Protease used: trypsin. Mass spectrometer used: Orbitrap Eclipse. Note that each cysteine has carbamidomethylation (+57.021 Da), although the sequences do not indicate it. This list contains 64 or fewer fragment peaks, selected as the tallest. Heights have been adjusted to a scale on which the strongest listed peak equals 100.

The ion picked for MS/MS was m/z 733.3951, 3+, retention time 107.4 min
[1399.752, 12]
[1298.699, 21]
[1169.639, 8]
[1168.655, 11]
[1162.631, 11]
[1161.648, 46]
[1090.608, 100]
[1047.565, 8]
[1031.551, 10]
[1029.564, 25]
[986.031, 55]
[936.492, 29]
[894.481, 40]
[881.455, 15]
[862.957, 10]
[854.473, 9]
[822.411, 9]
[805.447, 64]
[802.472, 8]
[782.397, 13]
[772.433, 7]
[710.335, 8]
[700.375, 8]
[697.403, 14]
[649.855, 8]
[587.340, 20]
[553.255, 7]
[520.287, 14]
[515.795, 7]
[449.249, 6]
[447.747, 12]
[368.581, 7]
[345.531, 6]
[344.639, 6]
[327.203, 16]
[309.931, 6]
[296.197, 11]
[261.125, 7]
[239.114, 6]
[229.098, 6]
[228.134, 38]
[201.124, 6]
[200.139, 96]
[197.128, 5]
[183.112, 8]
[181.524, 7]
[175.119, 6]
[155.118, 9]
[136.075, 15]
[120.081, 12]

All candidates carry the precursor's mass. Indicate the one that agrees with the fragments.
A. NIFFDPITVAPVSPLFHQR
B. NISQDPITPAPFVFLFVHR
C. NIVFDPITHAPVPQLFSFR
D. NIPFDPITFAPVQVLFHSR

C, sequence NIVFDPITHAPVPQLFSFR. For the b and y ions, the match counts are 4 for A, 5 for B, 15 for C and 3 for D.

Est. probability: 99%
Assigned peaks:
- imm. F, 120.081
- y1, 175.119
- int PV, 197.128
- a2, 200.139
- b2, 228.134
- int TH, 239.114
- b3, 327.203
- y7++, 447.747
- int PITH, 449.249
- int PITHA, 520.287
- y11++, 649.855
- y12++, 700.375
- y14++, 805.447
- y15++, 862.957
- y7, 894.481
- y16++, 936.492
- y17++, 986.031
- y9, 1090.608
- y10, 1161.648
- y11, 1298.699
- y12, 1399.752